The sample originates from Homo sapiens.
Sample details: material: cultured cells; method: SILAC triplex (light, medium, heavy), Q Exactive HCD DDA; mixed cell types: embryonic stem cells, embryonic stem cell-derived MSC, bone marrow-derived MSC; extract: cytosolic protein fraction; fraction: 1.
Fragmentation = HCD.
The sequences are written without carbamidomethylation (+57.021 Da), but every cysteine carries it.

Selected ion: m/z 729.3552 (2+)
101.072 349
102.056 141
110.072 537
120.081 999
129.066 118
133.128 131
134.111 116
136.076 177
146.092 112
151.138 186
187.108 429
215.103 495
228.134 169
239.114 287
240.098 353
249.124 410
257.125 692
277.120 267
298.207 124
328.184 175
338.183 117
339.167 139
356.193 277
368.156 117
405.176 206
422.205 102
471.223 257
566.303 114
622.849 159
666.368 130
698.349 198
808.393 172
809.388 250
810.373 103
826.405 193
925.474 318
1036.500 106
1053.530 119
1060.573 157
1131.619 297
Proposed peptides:
- FEQQVQNLDVHT [99%]
Formula: C63H96N18O22; Precursor mass error: +0.8 ppm; Matched intensity: 73%
Peaks accounted for:
- imm. Q, 101.072
- y1-H2O, 102.056
- imm. H, 110.072
- imm. F, 120.081
- int(DV-CO), 187.108
- int(DV), 215.103
- int(QV), 228.134
- y2-H2O, 239.114
- a2, 249.124
- y2, 257.125
- b2, 277.120
- int(LDV), 328.184
- y3-H2O, 338.183
- y3, 356.193
- b3, 405.176
- y4, 471.223
- y6, 698.349
- y7-H2O, 808.393
- y7-NH3, 809.388
- y7, 826.405
- y8, 925.474
- y9-NH3, 1036.500
- y9, 1053.530